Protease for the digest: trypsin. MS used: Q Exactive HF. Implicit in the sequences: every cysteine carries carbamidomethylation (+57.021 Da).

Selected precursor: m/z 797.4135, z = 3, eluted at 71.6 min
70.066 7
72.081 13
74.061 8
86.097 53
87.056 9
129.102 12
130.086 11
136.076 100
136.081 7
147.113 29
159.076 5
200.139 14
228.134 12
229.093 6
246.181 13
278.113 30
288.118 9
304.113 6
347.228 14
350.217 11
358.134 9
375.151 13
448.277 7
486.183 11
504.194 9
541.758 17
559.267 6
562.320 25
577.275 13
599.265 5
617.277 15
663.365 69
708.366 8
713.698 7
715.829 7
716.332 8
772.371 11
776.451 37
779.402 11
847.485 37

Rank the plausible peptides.
LVHGETAASTDAYNLAITNTTVK
Estimated confidence: 99%

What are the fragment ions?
[(72.081, "immonium V"), (74.061, "y1^2"), (86.097, "immonium L/I"), (87.056, "immonium N"), (129.102, "y1-H2O"), (130.086, "y1-NH3"), (136.076, "immonium Y"), (147.113, "y1"), (159.076, "int. AS"), (200.139, "int. NL-CO"), (228.134, "int. NL"), (246.181, "y2"), (278.113, "int. YN"), (288.118, "int. GET"), (304.113, "int. STD"), (347.228, "y3"), (350.217, "b3"), (375.151, "int. ASTD"), (448.277, "y4"), (541.758, "b11^2"), (562.320, "y5"), (577.275, "b12^2"), (663.365, "y6"), (708.366, "b7"), (715.829, "b14^2"), (716.332, "b14^2+i"), (772.371, "b15^2"), (776.451, "y7"), (779.402, "b8"), (847.485, "y8")]

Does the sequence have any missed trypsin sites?
None were missed.